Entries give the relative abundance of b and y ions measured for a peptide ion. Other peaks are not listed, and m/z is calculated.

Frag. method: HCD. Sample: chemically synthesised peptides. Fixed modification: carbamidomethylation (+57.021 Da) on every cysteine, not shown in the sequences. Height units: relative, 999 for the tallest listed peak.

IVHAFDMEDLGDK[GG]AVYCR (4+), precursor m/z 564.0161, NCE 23
m=175.119;h=50 = y1
m=213.160;h=30 = b2
m=249.610;h=90 = y3 2+
m=299.144;h=110 = y4 2+
m=334.663;h=30 = y5 2+
m=335.150;h=160 = y2
m=342.179;h=80 = b6 2+
m=350.219;h=40 = b3
m=399.201;h=20 = y9 3+
m=407.699;h=60 = b7 2+
m=421.256;h=40 = b4
m=437.543;h=30 = y10 3+
m=455.732;h=100 = y6 2+
m=472.221;h=190 = b8 2+
m=498.213;h=999 = y3
m=513.245;h=100 = y7 2+
m=524.238;h=70 = y12 3+
m=529.249;h=30 = b13 3+
m=529.734;h=280 = b9 2+
m=541.756;h=739 = y8 2+
m=552.928;h=30 = b14 3+
m=568.324;h=50 = b5
m=586.276;h=80 = b10 2+
m=597.281;h=360 = y4
m=598.298;h=490 = y9 2+
m=655.812;h=799 = y10 2+
m=668.318;h=230 = y5
m=680.968;h=30 = y16 3+
m=683.351;h=430 = b6
m=713.991;h=40 = y17 3+
m=720.333;h=360 = y11 2+
m=785.853;h=60 = y12 2+
m=793.369;h=110 = b13 2+
m=814.392;h=340 = b7
m=828.888;h=460 = b14 2+
m=843.367;h=30 = y13 2+
m=878.422;h=100 = b15 2+
m=943.434;h=110 = b8
m=1058.461;h=350 = b9
m=1082.505;h=20 = y8
m=1171.545;h=60 = b10

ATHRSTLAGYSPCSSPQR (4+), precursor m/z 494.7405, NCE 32
m=173.092;h=40 = b2
m=175.119;h=180 = y1
m=200.619;h=70 = y3 2+
m=303.178;h=60 = y2
m=327.670;h=50 = b6 2+
m=384.212;h=130 = b7 2+
m=400.230;h=480 = y3
m=416.193;h=240 = y7 2+
m=419.730;h=150 = b8 2+
m=448.241;h=460 = b9 2+
m=466.252;h=40 = b4
m=487.262;h=300 = y4
m=529.773;h=360 = b10 2+
m=556.270;h=60 = y15 3+
m=573.289;h=509 = b11 2+
m=574.294;h=999 = y5
m=654.332;h=80 = b6
m=734.325;h=300 = y6
m=767.416;h=120 = b7
m=831.378;h=140 = y7
m=838.453;h=130 = b8
m=895.474;h=440 = b9
m=1058.538;h=110 = b10
m=1145.570;h=60 = b11

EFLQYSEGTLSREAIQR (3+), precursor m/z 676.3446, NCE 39
m=175.119;h=559 = y1
m=277.118;h=380 = b2
m=303.178;h=110 = y2
m=386.725;h=30 = y6 2+
m=390.202;h=60 = b3
m=416.262;h=40 = y3
m=430.241;h=60 = y7 2+
m=486.783;h=60 = y8 2+
m=487.299;h=150 = y4
m=537.307;h=30 = y9 2+
m=565.817;h=529 = y10 2+
m=616.341;h=130 = y5
m=630.339;h=170 = y11 2+
m=673.855;h=629 = y12 2+
m=755.386;h=999 = y13 2+
m=819.416;h=480 = y14 2+
m=875.958;h=290 = y15 2+

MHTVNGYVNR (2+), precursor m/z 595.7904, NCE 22
m=175.119;h=30 = y1
m=269.107;h=979 = b2
m=289.162;h=30 = y2
m=370.154;h=200 = b3
m=388.230;h=30 = y3
m=469.223;h=80 = b4
m=530.270;h=390 = y9 2+
m=583.266;h=70 = b5
m=608.315;h=120 = y5
m=640.287;h=20 = b6
m=722.358;h=280 = y6
m=803.350;h=20 = b7
m=821.426;h=260 = y7
m=902.419;h=20 = b8
m=922.474;h=999 = y8
m=1016.462;h=10 = b9
m=1059.533;h=20 = y9

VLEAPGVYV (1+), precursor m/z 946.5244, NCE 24
m=213.160;h=20 = b2
m=342.202;h=30 = b3
m=413.239;h=60 = b4
m=510.292;h=20 = b5
m=534.292;h=999 = y5
m=567.314;h=50 = b6
m=605.329;h=180 = y6
m=666.382;h=470 = b7
m=734.372;h=20 = y7
m=829.445;h=200 = b8